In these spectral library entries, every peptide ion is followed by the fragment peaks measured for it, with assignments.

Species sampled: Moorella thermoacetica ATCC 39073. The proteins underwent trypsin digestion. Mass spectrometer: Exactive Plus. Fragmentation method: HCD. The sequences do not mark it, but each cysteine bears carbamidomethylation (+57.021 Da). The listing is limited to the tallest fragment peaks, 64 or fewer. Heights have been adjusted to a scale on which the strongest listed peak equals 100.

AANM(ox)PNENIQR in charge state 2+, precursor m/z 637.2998
96.717 4
97.343 2
101.071 2 Q immonium
115.086 7 a2
120.081 2
129.102 34
141.065 2
143.081 8 b2
147.112 6
158.092 2 y1-NH3
169.096 2
170.092 4
175.119 17 y1
181.060 12
212.102 3 internal PN
229.128 10 a3
240.133 5
245.058 2
257.124 32 b3
262.085 14 internal NM(ox)
286.151 2 y2-NH3
295.139 2
298.139 4
303.176 12 y2
312.165 7
333.121 2 internal ANM(ox)
340.161 4 b4-CH4SO
361.115 4
404.159 10 b4
416.261 2 y3
427.198 2
435.723 6 y7 2+
467.719 2
477.240 5
484.901 2
490.247 5
490.579 7
517.237 2
524.261 7
525.751 2
530.302 8 y4
561.272 2
566.611 9
566.946 9
596.786 10
605.300 24 precursor-CH4SO 2+
608.306 2
628.817 3
629.316 5
641.334 2 y5-H2O
659.339 5 y5
702.348 3
735.356 11
761.371 2
773.384 7 y6
799.885 2
800.375 2
853.407 6 y7-NH3
870.267 2
870.440 100 y7
876.389 2
925.426 2
1017.467 4 y8
1173.523 4
Confidence in the match: 0.99

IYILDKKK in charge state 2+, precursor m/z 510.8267
72.082 43
74.061 8
84.045 11
84.081 46 K-NH3 immonium
86.097 100 L/I immonium
87.056 4
97.347 4
101.071 7
102.055 11
104.053 3
110.072 24
111.117 5
112.087 5
115.087 5
120.081 11
129.066 3
129.102 75 y1-H2O
130.086 12 y1-NH3
131.081 5
136.076 53 Y immonium
143.118 4
147.113 21 y1
155.081 3
157.133 3
158.092 5
159.076 7
173.129 5
175.119 25
185.165 5
186.123 4
197.129 4
201.123 8
212.104 4
215.139 9
216.098 5
226.118 6
235.144 38
240.134 4
243.132 4
244.129 7
249.160 24 a2
257.197 4 y2-H2O
258.143 4
263.139 22
272.172 3
275.207 6 y2
277.154 14 b2
283.140 7
403.304 4 y3
429.245 27
452.227 6
501.742 4
502.234 10
557.304 7
569.268 6
631.416 8 y5
658.352 14
659.364 6
744.496 11 y6
757.421 12
775.371 3
776.370 3
778.486 4
907.547 8
Confidence in the match: 0.99